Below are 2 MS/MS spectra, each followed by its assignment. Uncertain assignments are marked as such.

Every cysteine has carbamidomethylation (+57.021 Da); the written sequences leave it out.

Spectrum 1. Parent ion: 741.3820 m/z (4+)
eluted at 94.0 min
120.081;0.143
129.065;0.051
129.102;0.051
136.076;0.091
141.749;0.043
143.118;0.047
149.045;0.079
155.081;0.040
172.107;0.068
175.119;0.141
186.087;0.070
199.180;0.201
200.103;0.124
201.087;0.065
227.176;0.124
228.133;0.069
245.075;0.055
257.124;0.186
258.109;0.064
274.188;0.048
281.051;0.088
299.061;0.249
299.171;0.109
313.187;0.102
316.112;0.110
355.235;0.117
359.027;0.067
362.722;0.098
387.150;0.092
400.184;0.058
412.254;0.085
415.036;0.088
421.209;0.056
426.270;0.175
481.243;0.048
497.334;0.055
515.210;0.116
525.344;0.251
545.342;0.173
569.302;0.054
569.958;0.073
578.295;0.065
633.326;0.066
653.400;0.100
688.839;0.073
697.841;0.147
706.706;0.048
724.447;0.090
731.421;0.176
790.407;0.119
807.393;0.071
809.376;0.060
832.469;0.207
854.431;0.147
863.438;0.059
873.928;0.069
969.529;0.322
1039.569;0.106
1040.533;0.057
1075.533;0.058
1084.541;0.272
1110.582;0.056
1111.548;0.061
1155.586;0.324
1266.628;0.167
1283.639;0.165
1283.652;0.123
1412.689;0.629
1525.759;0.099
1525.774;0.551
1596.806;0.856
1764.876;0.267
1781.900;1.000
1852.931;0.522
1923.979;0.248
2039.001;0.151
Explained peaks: int AG (129.065), int QA-CO (172.107), y1 (175.119), int GQ (186.087), a2 (199.180), int QA (200.103), int AE (201.087), b2 (227.176), int VQ (228.133), int ED (245.075), int AGQ (257.124), int Q[+0.9840]Q (258.109), y2 (274.188), int QAV (299.171), int LQA (313.187), int AED (316.112), b3 (355.235), int AAED (387.150), int QAAE (400.184), int LQAV (412.254), b4 (426.270), b5 (525.344), y5 (545.342), y10²⁺ (578.295), y11-H2O²⁺ (633.326), b6 (653.400), y12-H2O²⁺ (697.841), y6 (731.421), y14-NH3²⁺ (790.407), y7 (832.469), y15-NH3²⁺ (854.431), y8 (969.529), b11 (1110.582), y10 (1155.586), y11-NH3 (1266.628), y11 (1283.652), y12 (1412.689), y13 (1525.774), y14 (1596.806), y16-NH3 (1764.876), y16 (1781.900), y17 (1852.931), y18 (1923.979), y19 (2039.001)
Putative peptide: ILQAVQAAEDAAGQALQ[+0.9840]QADHTWATVVR
Estimated probability: 75%
Alternative assignments: ILQAVQAAEDAAGQ[+0.9840]ALQQADHTWATVVR (confidence 15%)

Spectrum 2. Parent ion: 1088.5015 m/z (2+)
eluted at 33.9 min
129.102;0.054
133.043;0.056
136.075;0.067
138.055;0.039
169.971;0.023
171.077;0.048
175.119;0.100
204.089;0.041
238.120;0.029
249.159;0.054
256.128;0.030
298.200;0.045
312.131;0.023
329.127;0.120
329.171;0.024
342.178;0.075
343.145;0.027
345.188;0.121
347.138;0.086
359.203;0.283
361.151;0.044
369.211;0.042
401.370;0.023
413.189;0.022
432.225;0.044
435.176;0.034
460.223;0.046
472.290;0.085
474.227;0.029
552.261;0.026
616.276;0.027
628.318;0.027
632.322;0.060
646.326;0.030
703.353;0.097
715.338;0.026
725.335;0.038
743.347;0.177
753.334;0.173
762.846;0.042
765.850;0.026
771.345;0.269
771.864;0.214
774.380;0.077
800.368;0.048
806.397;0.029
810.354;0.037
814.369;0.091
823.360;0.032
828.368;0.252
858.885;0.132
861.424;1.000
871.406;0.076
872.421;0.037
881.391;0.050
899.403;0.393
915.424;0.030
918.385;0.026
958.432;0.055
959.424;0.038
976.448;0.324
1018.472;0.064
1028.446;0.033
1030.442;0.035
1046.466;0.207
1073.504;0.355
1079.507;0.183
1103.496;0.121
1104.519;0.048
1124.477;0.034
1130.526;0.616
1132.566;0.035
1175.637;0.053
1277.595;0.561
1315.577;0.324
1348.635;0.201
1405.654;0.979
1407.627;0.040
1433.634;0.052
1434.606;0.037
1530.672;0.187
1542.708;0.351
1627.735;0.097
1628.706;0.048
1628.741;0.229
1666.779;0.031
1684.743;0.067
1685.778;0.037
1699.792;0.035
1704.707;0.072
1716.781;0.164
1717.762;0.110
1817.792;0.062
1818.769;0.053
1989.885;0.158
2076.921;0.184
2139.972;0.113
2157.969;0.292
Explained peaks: imm(C(cam)) (133.043), y1 (175.119), int SSH (312.131), b3-H2O (329.127), y3-NH3 (342.178), int SCI-H2O (343.145), b3 (347.138), y3 (359.203), int SCI (361.151), a4 (432.225), b4 (460.223), y4 (472.290), b6-H2O (616.276), y5 (632.322), y6 (703.353), a7 (743.347), b7-H2O (753.334), y15-H2O²⁺ (762.846), b7 (771.345), y15²⁺ (771.864), a8 (800.368), b8-H2O (810.354), b8 (828.368), y17²⁺ (858.885), y8 (861.424), a9 (871.406), b9-H2O (881.391), b9 (899.403), y18²⁺ (915.424), y9-H2O (958.432), y9-NH3 (959.424), y9 (976.448), a10 (1018.472), y20-NH3²⁺ (1030.442), b10 (1046.466), y10 (1073.504), b11 (1103.496), y11 (1130.526), y12 (1277.595), b13 (1315.577), y13 (1348.635), y14 (1405.654), y15 (1542.708), b17 (1704.707), y17 (1716.781), b18 (1817.792), y19 (1989.885), y20 (2076.921)
Putative peptide: VSCISSHGAFGPN[+0.9840]SAACLPSR
Estimated probability: 99%

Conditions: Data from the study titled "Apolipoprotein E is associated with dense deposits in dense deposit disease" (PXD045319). The sample under study is from Homo sapiens. Protein cleavage by trypsin.